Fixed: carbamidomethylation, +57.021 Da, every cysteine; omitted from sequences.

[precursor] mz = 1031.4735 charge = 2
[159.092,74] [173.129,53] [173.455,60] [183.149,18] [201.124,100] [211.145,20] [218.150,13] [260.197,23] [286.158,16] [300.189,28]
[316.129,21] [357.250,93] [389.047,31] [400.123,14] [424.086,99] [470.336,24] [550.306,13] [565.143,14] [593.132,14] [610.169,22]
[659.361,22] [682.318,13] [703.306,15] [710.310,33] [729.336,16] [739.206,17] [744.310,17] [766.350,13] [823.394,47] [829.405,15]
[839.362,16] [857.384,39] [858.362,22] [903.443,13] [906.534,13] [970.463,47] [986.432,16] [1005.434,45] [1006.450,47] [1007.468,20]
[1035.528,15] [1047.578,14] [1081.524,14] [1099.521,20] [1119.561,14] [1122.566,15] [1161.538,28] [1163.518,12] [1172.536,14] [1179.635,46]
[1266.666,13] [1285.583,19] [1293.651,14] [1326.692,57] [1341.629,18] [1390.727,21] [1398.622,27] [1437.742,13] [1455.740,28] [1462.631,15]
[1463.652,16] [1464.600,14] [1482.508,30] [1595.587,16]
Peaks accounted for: 218.150: y2 | 729.336: y6 | 858.362: y7 | 1005.434: y8 | 1161.538: y10 | 703.306: y12++ | 1462.631: y13 | 201.124: b2 | 300.189: b3 | 173.129: a2 | 159.092: immonium W
First choice: TVVWNGPM(+15.99)GVFEM(+31.99)SNFAK 85%
PTMs: oxidation on M8 and dioxidation on M13 | Chemical formula: C92H136N22O28S2 | Calculated monoisotopic mass: 2060.9336 Da | Intensity explained: 24% | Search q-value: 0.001 | Protein: Phosphoglycerate kinase (pgk, Q8RFN7) | Precursor neutral mass: 2060.932 Da | Stretches of unproven order: T1-V2, W4-N5, P7-M8, G9-V10, M13-F16, A17-K18

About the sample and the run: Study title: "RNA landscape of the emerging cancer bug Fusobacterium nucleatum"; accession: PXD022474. This sample is of Fusobacterium nucleatum subsp. nucleatum ATCC 23726 origin. Cleavage enzyme: trypsin. Instrument and fragmentation method: Orbitrap Fusion, HCD.